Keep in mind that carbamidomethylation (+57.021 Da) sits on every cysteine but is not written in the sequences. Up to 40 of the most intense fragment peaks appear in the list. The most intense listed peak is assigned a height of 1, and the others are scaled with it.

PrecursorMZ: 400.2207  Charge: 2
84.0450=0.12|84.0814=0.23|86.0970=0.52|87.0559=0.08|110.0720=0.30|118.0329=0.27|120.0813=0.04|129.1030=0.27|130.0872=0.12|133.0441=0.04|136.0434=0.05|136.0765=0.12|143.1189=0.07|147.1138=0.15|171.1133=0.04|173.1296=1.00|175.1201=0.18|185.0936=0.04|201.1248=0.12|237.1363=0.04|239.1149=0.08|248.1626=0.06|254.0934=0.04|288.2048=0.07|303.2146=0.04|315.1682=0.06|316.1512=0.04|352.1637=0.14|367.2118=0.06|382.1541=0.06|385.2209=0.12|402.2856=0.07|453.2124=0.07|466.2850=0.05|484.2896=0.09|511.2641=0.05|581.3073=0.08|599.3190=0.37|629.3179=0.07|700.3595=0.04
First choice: SLDVHTK - 98%
Modifications: none
Formula: C34H58N10O12
Calculated monoisotopic mass: 798.4236 Da
Mass error: +4.1 ppm
Intensity explained: 71%
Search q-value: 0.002
Organism: Bombyx mori
Order taken from the database: S1-L2
Annotated peaks: 84.0814 K-NH3 immonium, 86.0970 L/I immonium, 110.0720 H immonium, 129.1030 y1-H2O, 130.0872 y1-NH3, 147.1138 y1, 173.1296 a2, 201.1248 b2, 237.1363 internal VH, 239.1149 internal HT, 248.1626 y2, 316.1512 b3, 352.1637 internal DVH, 367.2118 y3-H2O, 385.2209 y3, 453.2124 internal DVHT, 466.2850 y4-H2O, 484.2896 y4, 581.3073 y5-H2O, 599.3190 y5

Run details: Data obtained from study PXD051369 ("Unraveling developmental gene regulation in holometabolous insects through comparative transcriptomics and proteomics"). The sample was obtained from Bombyx mori. The sample: material: whole animal; time: egg, freshly laid (white); stage: egg. Digestion was done with trypsin. Fragmentation: HCD; instrument: Orbitrap Exploris 480.